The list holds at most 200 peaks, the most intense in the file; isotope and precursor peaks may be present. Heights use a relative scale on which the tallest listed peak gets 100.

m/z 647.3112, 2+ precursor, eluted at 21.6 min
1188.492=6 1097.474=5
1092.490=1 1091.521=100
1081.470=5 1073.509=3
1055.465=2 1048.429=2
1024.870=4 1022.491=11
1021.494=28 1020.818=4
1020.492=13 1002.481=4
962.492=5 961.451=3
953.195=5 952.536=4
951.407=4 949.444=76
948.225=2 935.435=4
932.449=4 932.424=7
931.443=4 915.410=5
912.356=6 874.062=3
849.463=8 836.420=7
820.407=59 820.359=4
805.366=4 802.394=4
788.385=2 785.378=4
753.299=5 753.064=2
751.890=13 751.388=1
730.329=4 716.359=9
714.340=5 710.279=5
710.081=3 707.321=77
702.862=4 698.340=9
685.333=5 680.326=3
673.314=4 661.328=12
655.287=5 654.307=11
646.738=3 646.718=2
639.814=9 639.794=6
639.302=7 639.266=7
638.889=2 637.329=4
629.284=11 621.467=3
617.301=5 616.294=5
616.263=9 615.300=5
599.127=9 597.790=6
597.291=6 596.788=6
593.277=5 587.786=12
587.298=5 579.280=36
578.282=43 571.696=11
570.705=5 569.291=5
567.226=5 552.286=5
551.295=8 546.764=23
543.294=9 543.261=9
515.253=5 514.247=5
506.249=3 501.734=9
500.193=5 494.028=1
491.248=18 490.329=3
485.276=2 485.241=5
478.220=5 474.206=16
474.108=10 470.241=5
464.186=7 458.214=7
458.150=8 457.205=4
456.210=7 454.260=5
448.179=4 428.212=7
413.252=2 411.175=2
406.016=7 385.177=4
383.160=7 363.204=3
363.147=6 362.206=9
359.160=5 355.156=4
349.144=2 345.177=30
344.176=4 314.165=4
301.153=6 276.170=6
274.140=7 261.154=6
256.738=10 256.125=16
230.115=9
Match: TTAAELESETGGK [0.99]
Monoisotopic mass: 1292.6096 Da
Backbone bonds with an ion: 10 of 12
Neutral mass: 1292.608 Da
Residues whose order the peaks leave open: G11-K13
Explained peaks: 256.125 is b3-H2O, 261.154 is y3, 274.140 is b3, 345.177 is b4, 362.206 is y4, 456.210 is b5-H2O, 491.248 is y5, 501.734 is y10-H2O++, 569.291 is b6-H2O, 578.282 is y6, 587.298 is b6, 587.786 is y12-H2O++, 596.788 is y12++, 597.291 is y12++ isotope, 597.790 is y12++ 2nd isotope, 698.340 is b7-H2O, 707.321 is y7, 716.359 is b7, 785.378 is b8-H2O, 802.394 is y8-H2O, 820.407 is y8, 931.443 is y9-H2O, 932.424 is b9, 932.449 is y9-H2O isotope, 949.444 is y9, 1002.481 is y10-H2O, 1020.492 is y10, 1073.509 is y11-H2O, 1091.521 is y11

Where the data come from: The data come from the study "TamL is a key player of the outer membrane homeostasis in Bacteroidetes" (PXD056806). Sample species: Flavobacterium johnsoniae. Sample conditions: medium: CYE medium. Protease for the digest: trypsin. Mass spectrometer: timsTOF Pro.